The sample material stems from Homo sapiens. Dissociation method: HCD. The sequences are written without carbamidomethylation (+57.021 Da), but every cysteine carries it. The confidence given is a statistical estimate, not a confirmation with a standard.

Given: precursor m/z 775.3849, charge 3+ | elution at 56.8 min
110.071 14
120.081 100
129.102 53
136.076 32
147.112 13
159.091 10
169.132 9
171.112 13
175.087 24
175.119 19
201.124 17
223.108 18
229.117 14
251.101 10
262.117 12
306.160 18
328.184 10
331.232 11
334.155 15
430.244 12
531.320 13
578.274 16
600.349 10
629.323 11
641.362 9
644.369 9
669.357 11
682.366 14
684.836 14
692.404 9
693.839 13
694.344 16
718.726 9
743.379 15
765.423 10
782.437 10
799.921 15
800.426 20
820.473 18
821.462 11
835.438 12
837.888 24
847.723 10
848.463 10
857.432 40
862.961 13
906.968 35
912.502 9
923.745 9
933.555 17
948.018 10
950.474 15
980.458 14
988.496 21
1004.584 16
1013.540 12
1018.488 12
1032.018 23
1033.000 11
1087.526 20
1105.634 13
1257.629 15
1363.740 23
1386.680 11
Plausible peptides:
1. GGFSYVDLVEGLHDGHFYALK (99%)
Mods: none | Elemental formula: C109H154N26O31 | Calculated monoisotopic mass: 2323.1273 Da | Cleavages seen: 14 of 20 | Protein match: Serine/threonine-protein kinase 16 (STK16, O75716) | Residues: 29-49 | Species: Homo sapiens | Residues whose order the peaks leave open: G1-F3, G11-L12, G15-H16, F17-Y18, A19-L20
Fragment ions: imm(H) (110.071) | imm(F) (120.081) | y1-H2O (129.102) | imm(Y) (136.076) | y1 (147.112) | int. GL (171.112) | int. DL-CO (201.124) | int. SY-CO (223.108) | int. DL (229.117) | int. SY (251.101) | b3 (262.117) | int. VDL (328.184) | y3 (331.232) | y11^2 (629.323) | y5 (641.362) | y12-H2O^2 (684.836) | y12^2 (693.839) | y12^2 iso1 (694.344) | y13^2 (743.379) | y14^2 (799.921) | y14^2 iso1 (800.426) | y7 (835.438) | y15^2 (857.432) | y16^2 (906.968) | y8 (950.474) | y17^2 (988.496) | y18^2 (1032.018) | y9 (1087.526) | y11 (1257.629) | y12 (1386.680)